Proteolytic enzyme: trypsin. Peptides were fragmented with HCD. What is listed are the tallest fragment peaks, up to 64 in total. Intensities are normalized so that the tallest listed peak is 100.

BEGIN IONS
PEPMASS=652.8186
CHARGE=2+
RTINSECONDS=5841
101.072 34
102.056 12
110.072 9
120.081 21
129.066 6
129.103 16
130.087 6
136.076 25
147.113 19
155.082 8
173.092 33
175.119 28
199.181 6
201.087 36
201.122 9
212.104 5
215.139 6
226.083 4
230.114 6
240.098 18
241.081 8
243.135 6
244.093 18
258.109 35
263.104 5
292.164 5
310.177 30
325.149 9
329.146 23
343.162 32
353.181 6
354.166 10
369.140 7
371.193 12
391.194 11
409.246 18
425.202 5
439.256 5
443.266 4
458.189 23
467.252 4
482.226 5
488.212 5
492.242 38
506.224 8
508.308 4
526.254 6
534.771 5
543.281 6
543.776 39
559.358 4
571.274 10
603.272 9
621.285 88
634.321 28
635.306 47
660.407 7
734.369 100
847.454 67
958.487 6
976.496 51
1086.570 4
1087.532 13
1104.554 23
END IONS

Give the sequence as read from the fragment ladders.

Precursor record: m/z 652.8186 | charge 2+ | neutral mass 1303.623 Da.

The y series goes from the C-terminus, and its starting value is water plus a proton (19.018):
y1 175.119: +156.101 = R
y3 391.194: +216.075 = a gap consistent with D + T, or E + S
y4 492.242: +101.048 = T
y5 621.285: +129.043 = E
y6 734.369: +113.084 = L/I
y7 847.454: +113.085 = L/I
y8 976.496: +129.042 = E
y9 1104.554: +128.058 = Q
Interval from the last y ion to the full peptide (MH+): 200.08 = a gap consistent with A + E

b ladder, read from the N-terminal end, beginning with a proton (1.007):
b2 201.087: +200.080 = a gap consistent with A + E
b3 329.146: +128.059 = Q
b4 458.189: +129.043 = E
b5 571.274: +113.085 = L/I

What the steps support is [200.080 Da]QELLET[216.075 Da]R; they leave the rest open. Mass does not tell L from I, so L stands for either.

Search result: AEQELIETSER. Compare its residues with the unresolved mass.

200.080 Da is AE, whose residues add up to 200.080.
216.075 Da is SE, whose residues add up to 216.075.
Its calculated mass is 1303.626 Da, and the precursor gives 1303.623.

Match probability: 0.99
Peaks accounted for: {"101.072": "imm(Q)", "102.056": "imm(E)", "173.092": "a(2)", "175.119": "y(1)", "201.087": "b(2)", "215.139": "int EL-CO", "230.114": "int EQ-CO", "240.098": "int EQ-H2O", "243.135": "int EL", "258.109": "int EQ", "329.146": "b(3)", "353.181": "int QEL-H2O", "371.193": "int QEL", "391.194": "y(3)", "458.189": "b(4)", "492.242": "y(4)", "543.281": "a(5)", "543.776": "y(9)-H2O++", "571.274": "b(5)", "603.272": "y(5)-H2O", "621.285": "y(5)", "734.369": "y(6)", "847.454": "y(7)", "958.487": "y(8)-H2O", "976.496": "y(8)", "1087.532": "y(9)-NH3", "1104.554": "y(9)"}